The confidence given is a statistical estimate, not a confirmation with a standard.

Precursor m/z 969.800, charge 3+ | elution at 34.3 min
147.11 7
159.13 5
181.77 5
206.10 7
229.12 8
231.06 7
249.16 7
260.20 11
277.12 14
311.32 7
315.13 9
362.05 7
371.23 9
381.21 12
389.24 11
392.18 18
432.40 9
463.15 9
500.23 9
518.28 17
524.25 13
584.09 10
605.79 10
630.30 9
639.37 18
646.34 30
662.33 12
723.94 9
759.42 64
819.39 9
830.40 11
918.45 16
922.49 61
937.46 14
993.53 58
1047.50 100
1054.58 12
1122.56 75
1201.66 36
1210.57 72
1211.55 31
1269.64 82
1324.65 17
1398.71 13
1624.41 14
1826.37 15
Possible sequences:
#1 DDSYKPIVEYIDAQ(deam)FEAYLQEELK, 0.75
#2 DDSYKPIVEYIDAQFEAYLQEELK at M+1, 0.25
Either deamidation, or the instrument picked a heavier isotope.
Precursor neutral mass: 2906.378 Da
Peaks accounted for (top candidate): 147.11 y1 | 229.12 internal-VE | 231.06 b2 | 260.20 y2 | 277.12 internal-Q(deam)F | 371.23 y3-H2O | 389.24 y3 | 392.18 internal-VEY | 463.15 b4-H2O | 518.28 y4 | 524.25 b9²⁺ | 605.79 b10²⁺ | 646.34 y5 | 662.33 b11²⁺ | 759.42 y6 | 819.39 b7 | 918.45 b8 | 922.49 y7 | 993.53 y8 | 1047.50 b9 | 1122.56 y9 | 1210.57 b10 | 1269.64 y10

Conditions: Taxonomy: Homo sapiens. Sample conditions: strain: HEK293T; material: virus-like particles; genotype: GAG-unrelated bait (control). Protein cleavage by trypsin. Fragmentation was carried out by HCD.